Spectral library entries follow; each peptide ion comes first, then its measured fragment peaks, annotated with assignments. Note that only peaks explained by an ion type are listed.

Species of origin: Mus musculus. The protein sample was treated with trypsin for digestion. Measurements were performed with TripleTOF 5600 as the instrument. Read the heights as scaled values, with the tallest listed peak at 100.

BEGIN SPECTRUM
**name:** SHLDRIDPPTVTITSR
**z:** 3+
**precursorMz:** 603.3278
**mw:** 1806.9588
# mass	int	Ion
110.074	2	immonium H
175.120	2	y1
197.105	3	a2
207.091	2	b2-H2O
225.100	16	b2
296.163	2	int PPT
338.182	3	b3
346.178	2	y3-NH3
363.203	3	y3
453.206	2	b4
476.284	2	y4
477.278	2	y9-H2O(2+)
500.247	5	int DRID
577.337	8	y5
597.325	4	precursor-H2O(3+)
609.314	4	b5
676.394	5	y6
735.899	2	y13(2+)
777.443	6	y7
819.412	3	b7-H2O
837.421	56	b7
856.489	2	y8-H2O
874.497	11	y8
934.475	6	b8
953.535	6	y9-H2O
971.558	11	y9
1031.532	1	b9
1132.568	5	b10
1355.757	1	y12
1583.879	10	y14
1807.960	100	precursor
END SPECTRUM
Conf.: 0.99